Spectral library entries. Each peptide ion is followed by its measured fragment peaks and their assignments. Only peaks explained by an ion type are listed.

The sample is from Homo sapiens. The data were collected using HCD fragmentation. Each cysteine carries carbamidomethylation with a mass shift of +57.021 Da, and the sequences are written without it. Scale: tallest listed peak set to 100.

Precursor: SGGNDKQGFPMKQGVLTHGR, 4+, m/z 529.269
101.071	10	Imm-Q
104.053	5	Imm-M
110.071	23	Imm-H
117.066	24	a2
120.081	100	Imm-F
145.061	28	b2
175.119	25	y1
185.103	22	y3²⁺
201.106	15	internal PM-CO
202.082	6	b3
229.100	10	internal PM
232.140	22	y2
235.627	15	y4²⁺
260.143	5	internal MK
285.156	5	internal QGV
292.169	10	y5²⁺
357.195	12	internal PMK
369.198	40	y3
408.560	31	y11³⁺
425.237	7	y8-H2O²⁺
425.731	10	y8-NH3²⁺
431.151	9	b5
470.246	53	y4
485.255	6	internal PMKQ
498.291	28	y9²⁺
507.510	6	y19⁴⁺
507.761	5	y19⁴⁺ M+1
524.765	7	p-H2O⁴⁺
525.016	9	p-NH3⁴⁺
525.265	9	p-NH3⁴⁺ M+1
563.811	13	y10²⁺
583.331	40	y5
603.331	5	y11-H2O²⁺
603.828	7	y11-NH3²⁺
612.337	76	y11²⁺
638.329	5	y17³⁺
641.344	9	internal PMKQGV
657.340	11	y18³⁺
676.347	10	y19³⁺
687.299	5	b7
714.383	7	y13²⁺
716.834	8	b14²⁺
739.421	34	y7
744.326	29	b8
766.367	6	b15²⁺
850.457	8	y8-NH3
867.479	28	y8
891.393	16	b9
995.570	8	y9
Est. probability: 0.99